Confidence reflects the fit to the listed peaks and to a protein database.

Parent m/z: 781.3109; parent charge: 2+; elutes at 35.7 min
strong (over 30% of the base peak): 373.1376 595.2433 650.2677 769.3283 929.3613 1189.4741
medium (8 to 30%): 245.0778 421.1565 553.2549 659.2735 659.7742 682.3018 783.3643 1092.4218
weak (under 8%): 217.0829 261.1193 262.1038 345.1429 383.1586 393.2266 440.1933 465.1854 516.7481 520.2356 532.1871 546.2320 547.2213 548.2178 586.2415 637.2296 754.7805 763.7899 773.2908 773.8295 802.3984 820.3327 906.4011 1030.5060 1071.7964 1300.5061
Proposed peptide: DEQPYC[Carbamidomethyl]SEC[Carbamidomethyl]FAR 0.99
Modifications: carbamidomethylation on C6 and carbamidomethylation on C9
Elemental formula: C64H92N18O24S2
Calculated mass: 1560.5973 Da
Mass error: +6.3 ppm
Share of listed intensity explained: 85%
Backbone bonds with an ion: 8 of 11
Observed mass: 1560.607 Da
Order not shown by the fragments: D1-E2, F10-R12
Labelled peaks: a2 217.0829; b2 245.0778; a3 345.1429; b3 373.1376; y3 393.2266; internal-PYC[Carbamidomethyl] 421.1565; y7(2+) 465.1854; y4 553.2549; y9-18(2+) 586.2415; y9(2+) 595.2433; internal-PYC[Carbamidomethyl]SE 637.2296; y10-18(2+) 650.2677; y10(2+) 659.2735; y10(2+) M+1 659.7742; y5 682.3018; y6 769.3283; y7 929.3613; y8 1092.4218; y9 1189.4741; y10-17 1300.5061

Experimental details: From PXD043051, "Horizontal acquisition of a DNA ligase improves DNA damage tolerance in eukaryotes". This sample is of Adineta vaga origin. Sample details: material: whole animal soluble protein extract. The digest was prepared with trypsin. The measurements were made on timsTOF Pro.